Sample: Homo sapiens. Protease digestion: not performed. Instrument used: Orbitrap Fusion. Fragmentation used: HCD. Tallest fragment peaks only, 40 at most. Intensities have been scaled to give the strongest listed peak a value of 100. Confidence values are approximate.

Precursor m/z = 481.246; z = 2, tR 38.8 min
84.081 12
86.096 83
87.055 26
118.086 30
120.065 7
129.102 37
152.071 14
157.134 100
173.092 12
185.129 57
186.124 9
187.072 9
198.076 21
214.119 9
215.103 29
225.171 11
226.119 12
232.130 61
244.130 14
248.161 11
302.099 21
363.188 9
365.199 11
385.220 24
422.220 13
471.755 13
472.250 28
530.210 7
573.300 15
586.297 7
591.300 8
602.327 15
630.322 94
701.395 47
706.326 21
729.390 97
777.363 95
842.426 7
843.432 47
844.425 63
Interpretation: ALADDIDKT
Reliability: firm
Other candidates: -
Elemental formula: C40H68N10O17
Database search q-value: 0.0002
Protein match: Apolipoprotein L6 (APOL6, Q9BWW8)
Organism: Homo sapiens
Measured neutral mass: 960.477 Da
Peak labels: 84.081 [Imm-K-NH3]; 86.096 [Imm-L/I]; 120.065 [y1]; 157.134 [a2]; 185.129 [b2]; 248.161 [y2]; 302.099 [internal ADD]; 363.188 [y3]; 591.300 [y5]; 706.326 [y6]; 777.363 [y7]; 842.426 [b8]
Apparently also in the isolation window: RLDSTGVNV, 2+, precursor 480.76. Ions: 118.086 [y1]; 232.130 [y2]; 385.220 [b3]; 472.250 [b4]; 573.300 [b5]; 630.322 [b6]; 729.390 [b7]; 843.432 [b8]